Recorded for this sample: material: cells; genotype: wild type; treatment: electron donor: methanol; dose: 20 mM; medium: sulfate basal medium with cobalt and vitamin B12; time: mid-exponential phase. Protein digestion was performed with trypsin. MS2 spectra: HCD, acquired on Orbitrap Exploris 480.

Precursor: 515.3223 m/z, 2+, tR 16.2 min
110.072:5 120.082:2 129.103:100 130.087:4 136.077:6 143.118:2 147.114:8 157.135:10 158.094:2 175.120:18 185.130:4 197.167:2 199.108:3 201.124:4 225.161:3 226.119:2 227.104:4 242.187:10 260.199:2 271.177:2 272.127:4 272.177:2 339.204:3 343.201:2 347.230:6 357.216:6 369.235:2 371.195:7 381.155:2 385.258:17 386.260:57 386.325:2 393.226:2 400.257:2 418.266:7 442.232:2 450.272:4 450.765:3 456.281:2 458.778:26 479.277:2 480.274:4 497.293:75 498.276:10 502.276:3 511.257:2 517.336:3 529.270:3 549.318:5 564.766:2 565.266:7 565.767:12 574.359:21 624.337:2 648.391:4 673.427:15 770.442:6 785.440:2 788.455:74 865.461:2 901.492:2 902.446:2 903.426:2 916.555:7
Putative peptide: LKDVGVASLK
Posterior probability: 99%
Precursor error: +6.8 ppm
Share of listed intensity explained: 51%
Bond coverage: 9 of 9
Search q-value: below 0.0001
From protein: Radical SAM protein (C3Y92_20420, A0A4P6I683)
Residues: 201-210
Residues whose order the peaks leave open: none
Annotated peaks:
mz,ion
129.103,y1-H2O
130.087,y1-NH3
147.114,y1
225.161,b2-NH3
242.187,b2
260.199,y2
272.127,int(DVG)
339.204,b3-H2O
343.201,int(KDV)
347.230,y3
357.216,b3
371.195,int(DVGV)
400.257,y4-H2O
418.266,y4
456.281,b4
458.778,y9++
517.336,y5
574.359,y6
673.427,y7
770.442,b8
788.455,y8
916.555,y9